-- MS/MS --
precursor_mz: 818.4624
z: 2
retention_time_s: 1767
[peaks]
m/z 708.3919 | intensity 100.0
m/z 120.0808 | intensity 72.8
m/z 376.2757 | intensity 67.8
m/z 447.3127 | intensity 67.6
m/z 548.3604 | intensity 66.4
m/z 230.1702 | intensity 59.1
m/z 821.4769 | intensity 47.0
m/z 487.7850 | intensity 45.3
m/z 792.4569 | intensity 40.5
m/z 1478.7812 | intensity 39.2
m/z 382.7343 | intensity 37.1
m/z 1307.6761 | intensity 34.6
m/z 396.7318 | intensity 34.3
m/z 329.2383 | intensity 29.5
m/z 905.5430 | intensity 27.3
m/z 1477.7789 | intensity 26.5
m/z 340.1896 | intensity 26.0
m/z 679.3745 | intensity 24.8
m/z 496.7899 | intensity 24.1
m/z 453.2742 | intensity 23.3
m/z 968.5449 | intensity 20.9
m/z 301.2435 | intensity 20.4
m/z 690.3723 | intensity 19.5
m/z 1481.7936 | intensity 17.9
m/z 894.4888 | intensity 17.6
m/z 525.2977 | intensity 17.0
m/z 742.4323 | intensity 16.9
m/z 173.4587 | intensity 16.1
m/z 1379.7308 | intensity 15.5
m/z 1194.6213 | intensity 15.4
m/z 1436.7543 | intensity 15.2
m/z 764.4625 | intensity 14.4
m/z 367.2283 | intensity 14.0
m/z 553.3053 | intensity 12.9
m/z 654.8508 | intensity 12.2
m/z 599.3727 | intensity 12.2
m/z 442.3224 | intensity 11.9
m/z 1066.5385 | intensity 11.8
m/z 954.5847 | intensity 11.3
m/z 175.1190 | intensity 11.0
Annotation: 175.1190 y1 +R; 894.4888 y7; 1066.5385 y9 +GD; 1307.6761 y11 +LQ; 329.2383 b1 +[TMT6plex]-V; 442.3224 b2 +L; 742.4323 b5 +QGD; 954.5847 b7 +LV; 301.2435 a1; 230.1702 whole tag
Candidates, best first:
1) [TMT6plex]-VLQGDLVMNVYR | strong
Modifications: a TMT 6/10/11-plex tag on the N-terminus | Formula: C70[13C]4H123N18[15N]O20S | Matched intensity: 19% | Bonds covered: 6 of 11 | From protein: Fatty acid synthase (FASN, P49327) | Protein's organism: Homo sapiens | Precursor neutral mass: 1634.910 Da | Residues the ladder does not order: G4-D5, L6-V7, M8-Y11

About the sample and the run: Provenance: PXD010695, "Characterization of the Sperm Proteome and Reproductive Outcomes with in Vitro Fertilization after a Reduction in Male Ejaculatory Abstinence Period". In terms of species, the sample is from Homo sapiens. The sample: material: sperm from semen; clinical group: normal. The proteins had been digested by trypsin. Setup: Orbitrap Fusion, HCD.